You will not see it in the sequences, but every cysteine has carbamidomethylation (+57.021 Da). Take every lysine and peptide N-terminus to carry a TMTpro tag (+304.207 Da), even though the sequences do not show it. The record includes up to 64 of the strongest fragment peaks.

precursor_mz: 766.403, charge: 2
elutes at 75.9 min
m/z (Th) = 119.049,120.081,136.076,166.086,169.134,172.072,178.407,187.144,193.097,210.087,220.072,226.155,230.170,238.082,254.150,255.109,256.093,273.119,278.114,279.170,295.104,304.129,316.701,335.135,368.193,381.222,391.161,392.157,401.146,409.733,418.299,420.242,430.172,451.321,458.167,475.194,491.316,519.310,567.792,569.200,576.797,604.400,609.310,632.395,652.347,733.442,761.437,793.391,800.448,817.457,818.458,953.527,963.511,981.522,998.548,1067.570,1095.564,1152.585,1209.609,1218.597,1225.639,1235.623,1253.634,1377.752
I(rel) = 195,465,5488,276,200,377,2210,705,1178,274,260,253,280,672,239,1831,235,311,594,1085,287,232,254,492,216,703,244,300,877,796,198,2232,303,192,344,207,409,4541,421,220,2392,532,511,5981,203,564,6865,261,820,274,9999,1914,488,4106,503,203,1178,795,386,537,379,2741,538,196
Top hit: DVLEGYNGTIF, probability 99%
PTMs: only the fixed ones
Molecular formula: C64[13C]7H107N13[15N]2O22
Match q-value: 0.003
Residues the ladder does not order: none
Labelled peaks: {"120.081": "F immonium", "136.076": "Y immonium", "166.086": "y1", "172.072": "NG internal", "255.109": "NGT-H2O internal", "273.119": "NGT internal", "278.114": "YN internal", "279.170": "y2", "335.135": "GYN internal", "392.157": "GYNG internal", "420.242": "b1", "491.316": "a2", "519.310": "b2", "604.400": "a3", "632.395": "b3", "733.442": "a4", "761.437": "b4", "800.448": "b5-H2O", "818.458": "b5", "953.527": "a6", "963.511": "b6-H2O", "981.522": "b6", "1067.570": "a7", "1095.564": "b7", "1152.585": "b8", "1225.639": "a9", "1235.623": "b9-H2O", "1253.634": "b9"}

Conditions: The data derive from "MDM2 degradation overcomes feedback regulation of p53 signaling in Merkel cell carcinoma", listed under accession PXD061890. Sample: Homo sapiens. Digestion: trypsin. Instrument = Orbitrap Fusion Lumos; fragmentation = HCD.